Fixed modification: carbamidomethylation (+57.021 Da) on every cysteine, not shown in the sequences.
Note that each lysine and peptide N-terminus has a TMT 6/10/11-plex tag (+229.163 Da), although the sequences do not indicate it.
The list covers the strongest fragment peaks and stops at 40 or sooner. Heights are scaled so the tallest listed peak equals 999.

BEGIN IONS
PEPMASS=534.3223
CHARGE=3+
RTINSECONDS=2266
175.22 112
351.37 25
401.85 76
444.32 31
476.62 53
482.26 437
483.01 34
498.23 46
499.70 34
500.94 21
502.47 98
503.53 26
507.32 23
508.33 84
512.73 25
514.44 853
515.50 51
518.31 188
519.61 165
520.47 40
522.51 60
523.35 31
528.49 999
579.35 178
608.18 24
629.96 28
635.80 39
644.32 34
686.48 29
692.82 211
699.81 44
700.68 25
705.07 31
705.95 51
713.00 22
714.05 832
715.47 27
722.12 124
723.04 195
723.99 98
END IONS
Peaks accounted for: y1 175.22, y3 444.32, b5++ 514.44, precursor-H2O+++ 528.49, b6++ 579.35, b8++ 714.05
Hits:
1. NKTPEEIRR (fairly high)
Mods: only the fixed ones
Calculated monoisotopic mass: 1599.9462 Da
Mass error: -0.7 ppm
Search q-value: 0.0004
Protein match: WSKP1 protein (PAPYR_6007, A0ABQ8UGE2)
Location: 134-142
Taxon: Paratrimastix pyriformis
Precursor neutral mass: 1599.945 Da

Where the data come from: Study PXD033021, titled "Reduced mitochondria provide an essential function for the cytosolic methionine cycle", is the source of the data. The sample is from Paratrimastix pyriformis. Sample details: material: cells; tmt channels: differential centrifugation subcellular fractions (LOPIT). Enzyme: trypsin. Which instrument and fragmentation? Orbitrap Fusion and CID. Fragment m/z values are accurate only to about 0.5.